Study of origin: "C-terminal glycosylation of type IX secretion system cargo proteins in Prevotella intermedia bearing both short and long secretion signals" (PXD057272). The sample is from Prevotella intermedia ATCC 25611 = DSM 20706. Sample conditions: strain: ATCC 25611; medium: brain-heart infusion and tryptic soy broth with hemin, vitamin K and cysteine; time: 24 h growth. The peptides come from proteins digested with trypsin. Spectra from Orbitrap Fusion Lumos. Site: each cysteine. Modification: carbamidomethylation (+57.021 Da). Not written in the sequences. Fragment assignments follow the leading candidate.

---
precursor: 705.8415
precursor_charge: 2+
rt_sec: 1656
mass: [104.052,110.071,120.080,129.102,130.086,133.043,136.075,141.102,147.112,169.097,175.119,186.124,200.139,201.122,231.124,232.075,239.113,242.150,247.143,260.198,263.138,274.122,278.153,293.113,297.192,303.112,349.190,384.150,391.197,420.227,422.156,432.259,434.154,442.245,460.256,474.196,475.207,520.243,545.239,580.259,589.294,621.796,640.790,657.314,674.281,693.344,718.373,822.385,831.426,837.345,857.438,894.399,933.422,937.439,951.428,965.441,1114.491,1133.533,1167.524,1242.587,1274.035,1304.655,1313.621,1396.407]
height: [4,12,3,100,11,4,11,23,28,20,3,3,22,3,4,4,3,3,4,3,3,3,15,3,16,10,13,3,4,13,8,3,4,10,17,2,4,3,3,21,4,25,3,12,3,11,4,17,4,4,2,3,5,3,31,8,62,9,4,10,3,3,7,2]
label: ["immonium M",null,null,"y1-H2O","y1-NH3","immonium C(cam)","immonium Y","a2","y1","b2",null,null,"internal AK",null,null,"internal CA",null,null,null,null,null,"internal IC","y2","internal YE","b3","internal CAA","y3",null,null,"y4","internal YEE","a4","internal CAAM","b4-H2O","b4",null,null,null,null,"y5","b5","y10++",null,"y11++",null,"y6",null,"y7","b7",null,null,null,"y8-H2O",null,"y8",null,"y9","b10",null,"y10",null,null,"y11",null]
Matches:
- PAKYEEICAAMK | 0.99
Precursor error: +0.1 ppm | Explained intensity: 84% | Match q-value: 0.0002 | Source protein: Glyceraldehyde-3-phosphate dehydrogenase (gap, A0A0S3UIF6) | Position in protein: 255-266 | Protein's organism: Prevotella intermedia